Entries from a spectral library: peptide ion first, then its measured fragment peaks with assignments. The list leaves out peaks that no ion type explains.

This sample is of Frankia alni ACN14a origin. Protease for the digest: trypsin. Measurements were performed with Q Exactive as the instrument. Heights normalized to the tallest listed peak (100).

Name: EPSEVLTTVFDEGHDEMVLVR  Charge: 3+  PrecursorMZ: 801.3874
#1 173.129:19 "internal TV-CO"
#2 175.119:99 "y1"
#3 185.165:21 "internal VL-CO"
#4 187.144:26 "internal LT-CO"
#5 197.128:25 "internal LT-H2O"
#6 199.071:28 "internal SE-H2O"
#7 201.123:34 "internal TV"
#8 209.091:29 "b2-H2O"
#9 213.160:21 "internal VL"
#10 215.139:45 "internal LT"
#11 217.082:100 "internal SE"
#12 296.124:25 "b3-H2O"
#13 298.140:21 "internal SEV-H2O"
#14 316.151:38 "internal SEV"
#15 387.268:20 "y3"
#16 425.167:78 "b4-H2O"
#17 524.234:35 "b5-H2O"
#18 650.302:29 "y11++"
#19 723.837:64 "y12++"
#20 746.422:27 "y6"
#21 756.367:57 "b7"
#22 773.368:35 "y13++"
#23 823.899:43 "y14++"
#24 861.449:40 "y7"
#25 874.420:69 "y15++"
#26 930.963:52 "y16++"
#27 998.502:29 "y8"
#28 1055.531:49 "y9"
#29 1184.575:33 "y10"
#30 1299.602:45 "y11"
#31 1446.668:61 "y12"
How sure: 99%

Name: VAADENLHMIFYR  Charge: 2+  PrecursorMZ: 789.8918
#1 110.072:14 "imm H"
#2 120.081:8 "imm F"
#3 136.076:11 "imm Y"
#4 143.118:36 "a2"
#5 171.113:60 "b2"
#6 175.119:47 "y1"
#7 187.072:7 "internal AD"
#8 242.150:9 "b3"
#9 244.093:8 "internal EN"
#10 245.077:11 "internal DE"
#11 258.110:11 "internal AAD"
#12 316.114:7 "internal ADE"
#13 321.157:7 "y2-NH3"
#14 338.183:17 "y2"
#15 357.177:11 "b4"
#16 359.119:7 "internal DEN"
#17 387.150:5 "internal AADE"
#18 430.156:5 "internal ADEN"
#19 433.720:16 "y6++"
#20 485.251:43 "y3"
#21 547.286:9 "y8++"
#22 598.337:39 "y4"
#23 600.263:6 "b6"
#24 602.801:11 "y9-H2O++"
#25 603.295:11 "y9-NH3++"
#26 611.805:10 "y9++"
#27 669.320:18 "y10++"
#28 696.327:12 "b7-NH3"
#29 704.837:33 "y11++"
#30 713.347:7 "b7"
#31 729.377:66 "y5"
#32 731.844:8 "y12-NH3++"
#33 740.358:26 "y12++"
#34 780.886:6 "p-H2O++"
#35 781.377:10 "p-NH3++"
#36 822.406:8 "a8"
#37 849.407:6 "y6-NH3"
#38 850.407:15 "b8"
#39 866.435:100 "y6"
#40 979.520:27 "y7"
#41 981.453:11 "b9"
#42 1093.563:35 "y8"
#43 1222.604:19 "y9"
#44 1337.635:22 "y10"
#45 1408.669:21 "y11"
How sure: 99%

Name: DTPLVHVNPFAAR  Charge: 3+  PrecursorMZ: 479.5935
#1 110.072:40 "imm H"
#2 120.081:13 "imm F"
#3 158.092:5 "y1-NH3"
#4 175.119:33 "y1"
#5 183.149:38 "internal PL-CO"
#6 185.165:26 "internal LV-CO"
#7 189.087:100 "a2"
#8 209.140:13 "internal VH-CO"
#9 211.144:51 "internal PL"
#10 213.160:18 "internal LV"
#11 217.082:37 "b2"
#12 237.134:36 "internal VH"
#13 246.155:6 "y2"
#14 281.161:35 "y5++"
#15 310.213:12 "internal PLV"
#16 317.194:33 "y3"
#17 336.202:10 "internal VHV"
#18 350.217:8 "internal LVH"
#19 351.176:5 "internal HVN"
#20 407.568:8 "y11+++"
#21 447.272:31 "internal PLVH"
#22 450.245:5 "internal VHVN"
#23 456.246:51 "y8++"
#24 464.261:19 "y4"
#25 505.782:20 "y9++"
#26 544.288:6 "y5-NH3"
#27 546.341:12 "internal PLVHV"
#28 561.315:86 "y5"
#29 610.848:33 "y11++"
#30 660.382:15 "internal PLVHVN"
#31 661.377:7 "y12++"
#32 675.358:65 "y6"
#33 774.425:61 "y7"
#34 911.484:41 "y8"
#35 1010.546:14 "y9"
How sure: 99%

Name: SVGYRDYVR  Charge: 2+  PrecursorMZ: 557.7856
#1 112.088:11 "imm R-NH3"
#2 136.076:10 "imm Y"
#3 158.092:12 "y1-NH3"
#4 159.113:96 "a2"
#5 175.119:100 "y1"
#6 187.108:24 "b2"
#7 226.118:23 "b3-H2O"
#8 244.130:4 "b3"
#9 437.251:44 "y3"
#10 456.226:8 "y7-NH3++"
#11 464.739:8 "y7++"
#12 548.785:13 "p-H2O++"
#13 552.281:7 "y4"
#14 678.320:35 "b6"
#15 691.358:10 "y5-NH3"
#16 841.393:11 "b7"
#17 911.436:54 "y7-NH3"
#18 940.452:21 "b8"
How sure: 99%